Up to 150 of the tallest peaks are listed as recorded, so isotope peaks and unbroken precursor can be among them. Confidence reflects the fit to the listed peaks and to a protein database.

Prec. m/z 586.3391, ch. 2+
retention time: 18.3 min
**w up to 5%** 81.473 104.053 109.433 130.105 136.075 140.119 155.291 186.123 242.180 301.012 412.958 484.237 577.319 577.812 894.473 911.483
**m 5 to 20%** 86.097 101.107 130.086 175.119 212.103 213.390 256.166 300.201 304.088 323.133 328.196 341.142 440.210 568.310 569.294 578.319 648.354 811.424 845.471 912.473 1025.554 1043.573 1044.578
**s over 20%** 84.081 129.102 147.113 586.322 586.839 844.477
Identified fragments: 147.113 [y1+ +K]; 648.354 [y6+]; 844.477 [y8+ +PV]; 1043.573 [y11+ +GAA]; 186.123 [b2+ +KG]; 328.196 [b4+ +AA]; 811.424 [b9+]; 912.473 [b10+ +T]; 1025.554 [b11+ +I]; 129.102 [y1-H2O+]; 130.086 [y1-NH3+]; 894.473 [b10-H2O+]; 101.107 [a1+]; 300.201 [a4+]; 577.319 [prec-H2O++]; 577.812 [prec-NH3++]; 484.237 [int. PVTAD]; 84.081 [imm K-NH3]; 86.097 [imm L/I]; 130.105 [y1-H2O+ M+1]; 578.319 [prec-NH3++ M+1]; 1044.578 [y11+ M+1]
Likeliest peptide: KGAAPVTADTIK - confident, 99%
Modifications: none | Formula: C51H90N14O17 | Monoisotopic mass: 1170.6608 Da | Precursor error: +2.4 ppm | Intensity explained: 55% | Backbone bonds with an ion: 7 of 11 | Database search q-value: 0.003 | Stretches of unproven order: P5-V6, T7-D9

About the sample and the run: Sample source (organism): Maribacter sp. MAR_2009_72. The sample: strain: MAR_2009_72 (DSM 29384); material: cells; medium: HaHa_100V with 0.3 g/L casamino acids; treatment: galactose; dose: 2 g/L; time: harvest at OD600 0.25. Peptides were generated by digestion with trypsin. The fragmentation method was HCD, and the measurements were made on Q Exactive HF.